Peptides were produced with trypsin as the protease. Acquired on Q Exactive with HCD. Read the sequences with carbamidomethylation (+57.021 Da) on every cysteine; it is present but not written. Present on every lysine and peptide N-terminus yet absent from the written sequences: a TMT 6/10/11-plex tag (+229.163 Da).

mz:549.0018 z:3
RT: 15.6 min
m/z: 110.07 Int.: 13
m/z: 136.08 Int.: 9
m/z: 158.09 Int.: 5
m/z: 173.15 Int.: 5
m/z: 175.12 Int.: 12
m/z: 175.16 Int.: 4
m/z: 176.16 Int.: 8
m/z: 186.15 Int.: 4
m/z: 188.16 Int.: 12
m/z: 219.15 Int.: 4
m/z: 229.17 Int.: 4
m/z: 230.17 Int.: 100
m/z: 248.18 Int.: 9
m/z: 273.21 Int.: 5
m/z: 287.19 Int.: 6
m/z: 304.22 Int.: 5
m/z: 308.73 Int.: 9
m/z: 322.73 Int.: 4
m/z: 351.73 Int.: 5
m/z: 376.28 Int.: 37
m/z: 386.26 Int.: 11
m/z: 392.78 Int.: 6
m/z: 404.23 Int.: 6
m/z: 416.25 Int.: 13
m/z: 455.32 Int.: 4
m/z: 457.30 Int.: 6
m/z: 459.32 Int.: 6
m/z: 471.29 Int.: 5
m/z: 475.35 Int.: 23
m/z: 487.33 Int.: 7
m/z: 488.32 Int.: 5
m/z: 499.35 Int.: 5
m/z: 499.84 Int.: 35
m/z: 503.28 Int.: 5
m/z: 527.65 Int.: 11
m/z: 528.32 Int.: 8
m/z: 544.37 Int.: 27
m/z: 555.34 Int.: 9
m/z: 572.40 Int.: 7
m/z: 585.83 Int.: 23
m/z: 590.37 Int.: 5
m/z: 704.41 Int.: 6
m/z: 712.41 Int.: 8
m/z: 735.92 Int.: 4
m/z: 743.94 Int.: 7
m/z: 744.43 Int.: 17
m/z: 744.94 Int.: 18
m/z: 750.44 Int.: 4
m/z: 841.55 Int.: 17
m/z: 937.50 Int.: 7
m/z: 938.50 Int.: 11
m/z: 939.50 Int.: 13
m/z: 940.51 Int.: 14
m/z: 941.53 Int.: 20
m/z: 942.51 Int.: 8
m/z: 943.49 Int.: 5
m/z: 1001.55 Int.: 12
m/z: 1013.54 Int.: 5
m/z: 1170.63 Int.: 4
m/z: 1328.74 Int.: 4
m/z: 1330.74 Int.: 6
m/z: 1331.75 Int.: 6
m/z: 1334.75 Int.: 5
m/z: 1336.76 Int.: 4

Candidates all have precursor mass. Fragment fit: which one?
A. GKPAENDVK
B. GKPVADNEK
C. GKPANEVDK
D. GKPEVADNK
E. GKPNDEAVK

A, GKPAENDVK.

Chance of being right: 99%
Assignments:
* 230.17 = tag ion
* 376.28 = y1
* 475.35 = y2
* 585.83 = b7²⁺
* 1001.55 = y7
* 528.32 = b6²⁺
* 704.41 = y4
* 287.19 = b1
* 471.29 = b5²⁺
* 590.37 = y3
* 322.73 = b2²⁺
* 1170.63 = b7